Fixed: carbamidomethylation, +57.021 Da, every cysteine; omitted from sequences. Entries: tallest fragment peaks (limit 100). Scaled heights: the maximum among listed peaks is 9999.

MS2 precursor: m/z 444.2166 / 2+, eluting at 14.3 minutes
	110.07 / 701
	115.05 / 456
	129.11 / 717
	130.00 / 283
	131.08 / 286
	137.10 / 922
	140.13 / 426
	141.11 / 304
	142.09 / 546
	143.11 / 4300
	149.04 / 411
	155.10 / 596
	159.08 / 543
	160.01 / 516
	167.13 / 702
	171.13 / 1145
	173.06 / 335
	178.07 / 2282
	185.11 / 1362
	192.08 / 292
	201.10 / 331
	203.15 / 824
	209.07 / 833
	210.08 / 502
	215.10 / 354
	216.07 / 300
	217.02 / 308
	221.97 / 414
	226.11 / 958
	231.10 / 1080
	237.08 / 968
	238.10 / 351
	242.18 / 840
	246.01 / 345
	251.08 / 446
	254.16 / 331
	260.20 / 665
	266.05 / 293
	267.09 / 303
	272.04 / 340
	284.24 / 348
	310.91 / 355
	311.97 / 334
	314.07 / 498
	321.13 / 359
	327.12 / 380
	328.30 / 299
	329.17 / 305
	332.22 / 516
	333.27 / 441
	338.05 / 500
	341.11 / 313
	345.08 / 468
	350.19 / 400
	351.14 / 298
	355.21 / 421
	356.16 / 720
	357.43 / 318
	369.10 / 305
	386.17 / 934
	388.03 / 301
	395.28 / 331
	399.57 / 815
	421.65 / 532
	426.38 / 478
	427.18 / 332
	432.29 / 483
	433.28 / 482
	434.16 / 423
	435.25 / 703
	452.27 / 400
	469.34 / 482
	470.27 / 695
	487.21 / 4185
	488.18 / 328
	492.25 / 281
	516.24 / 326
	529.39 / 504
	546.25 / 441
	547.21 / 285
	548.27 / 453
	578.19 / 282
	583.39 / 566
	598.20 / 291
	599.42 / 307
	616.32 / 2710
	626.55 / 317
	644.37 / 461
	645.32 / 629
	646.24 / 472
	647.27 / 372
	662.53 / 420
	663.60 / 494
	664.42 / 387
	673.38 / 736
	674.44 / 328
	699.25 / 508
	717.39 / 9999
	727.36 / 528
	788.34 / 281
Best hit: AVTEMNGR[Label:13C(6)15N(4)], almost certain, 99%
Modifications: a heavy SILAC label on R8 | Calculated monoisotopic mass: 886.4206 Da | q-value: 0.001 | Neutral mass: 886.419 Da | Order not shown by the fragments: A1-V2
Peaks accounted for:
| m/z | ion |
|---|---|
| 143.11 | a2 |
| 167.13 | y1-18 |
| 171.13 | b2 |
| 185.11 | y1 |
| 242.18 | y2 |
| 254.16 | b3-18 |
| 356.16 | y3 |
| 470.27 | y4-17 |
| 487.21 | y4 |
| 488.18 | y4+i |
| 616.32 | y5 |
| 717.39 | y6 |

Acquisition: The origin of the sample is Homo sapiens. Protease used: trypsin. Acquisition: HCD on Orbitrap Ascend. The fragment scans are low resolution (about ±0.5 m/z).